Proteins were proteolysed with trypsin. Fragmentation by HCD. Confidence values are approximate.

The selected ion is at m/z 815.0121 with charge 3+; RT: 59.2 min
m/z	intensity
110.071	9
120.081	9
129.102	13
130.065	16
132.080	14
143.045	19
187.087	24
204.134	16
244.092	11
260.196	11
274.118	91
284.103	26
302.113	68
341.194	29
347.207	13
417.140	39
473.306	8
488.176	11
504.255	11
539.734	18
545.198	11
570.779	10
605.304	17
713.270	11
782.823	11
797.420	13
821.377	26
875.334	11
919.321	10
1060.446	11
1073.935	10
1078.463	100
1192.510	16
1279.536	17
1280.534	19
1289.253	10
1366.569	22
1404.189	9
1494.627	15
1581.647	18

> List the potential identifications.
  N[+0.9840]WDAGFGLSGASSNPC[+57.0215]SETYHGK | secure, 99%

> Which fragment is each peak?
110.07: immonium H, 120.08: immonium F, 129.10: y1-H2O, 204.13: y2, 244.09: int. DAG, 274.12: a2, 284.10: b2-H2O, 302.11: b2, 341.19: y3, 417.14: b3, 488.18: b4, 504.26: y4, 539.73: y9++, 545.20: b5, 605.30: y5, 782.82: y15-NH3++, 821.38: y7, 1078.46: y9, 1192.51: y10, 1279.54: y11, 1280.53: y11 isotope, 1366.57: y12, 1494.63: y14, 1581.65: y15